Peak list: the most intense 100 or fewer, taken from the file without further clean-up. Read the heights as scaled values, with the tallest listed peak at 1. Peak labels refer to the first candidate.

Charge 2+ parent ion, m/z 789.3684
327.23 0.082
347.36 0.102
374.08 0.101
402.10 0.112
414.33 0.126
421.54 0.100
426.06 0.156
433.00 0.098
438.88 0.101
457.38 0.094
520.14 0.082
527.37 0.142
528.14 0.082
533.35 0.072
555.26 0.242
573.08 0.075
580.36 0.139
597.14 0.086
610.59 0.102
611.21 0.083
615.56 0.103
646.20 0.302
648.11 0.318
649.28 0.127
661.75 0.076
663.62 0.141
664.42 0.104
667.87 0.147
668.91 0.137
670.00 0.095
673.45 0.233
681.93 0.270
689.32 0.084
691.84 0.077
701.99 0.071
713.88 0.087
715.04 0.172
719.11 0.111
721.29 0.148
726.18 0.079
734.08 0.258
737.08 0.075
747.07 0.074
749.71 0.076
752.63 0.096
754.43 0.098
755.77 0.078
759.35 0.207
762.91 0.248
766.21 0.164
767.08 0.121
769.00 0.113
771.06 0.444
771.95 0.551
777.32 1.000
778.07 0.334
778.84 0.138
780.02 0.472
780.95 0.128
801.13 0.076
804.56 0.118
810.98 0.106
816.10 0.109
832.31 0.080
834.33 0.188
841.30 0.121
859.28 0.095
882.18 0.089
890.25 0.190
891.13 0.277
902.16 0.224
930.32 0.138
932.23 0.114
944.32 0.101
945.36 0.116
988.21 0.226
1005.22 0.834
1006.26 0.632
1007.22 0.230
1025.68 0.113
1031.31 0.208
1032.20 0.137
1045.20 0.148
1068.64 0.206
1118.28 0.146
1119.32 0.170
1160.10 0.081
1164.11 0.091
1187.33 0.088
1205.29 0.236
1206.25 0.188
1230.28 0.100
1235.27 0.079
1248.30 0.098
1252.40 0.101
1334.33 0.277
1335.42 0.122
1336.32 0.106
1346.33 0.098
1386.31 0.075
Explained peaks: 533.35 y5 | 648.11 y6 +D | 777.32 y7 +E | 890.25 y8 +L | 1005.22 y9 +D | 1118.28 y10 +I | 1205.29 y11 +S | 1334.33 y12 +E | 667.87 y12++ | 573.08 b6 | 801.13 b8 +DL | 930.32 b9 +E | 1045.20 b10 +D | 780.02 precursor-H2O++ | 649.28 y6 isotope | 1006.26 y9 isotope | 1206.25 y11 isotope | 1335.42 y12 isotope
Interpretation: SGVESIDLEDDGSVR, secure
Molecular formula: C63H104N18O29 | Mass error: +0.4 ppm | Share of listed intensity explained: 31% | Protein match: polyribonucleotide nucleotidyltransferase (KP509_07G039700, A0A8T2UBI6) | Precursor neutral mass: 1576.722 Da | Residues the ladder does not order: S1-V3, D11-R15

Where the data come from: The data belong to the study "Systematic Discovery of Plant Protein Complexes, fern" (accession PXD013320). Species of origin: Ceratopteris richardii. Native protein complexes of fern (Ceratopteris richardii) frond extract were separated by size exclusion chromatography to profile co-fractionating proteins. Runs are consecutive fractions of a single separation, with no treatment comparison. The sample: run type: fraction series; material: frond extract; extract: native extract, size exclusion chromatography. For digestion, trypsin was used. The instrument in this experiment was Orbitrap Fusion. Fragment masses are of low resolution, good to about 0.5 m/z.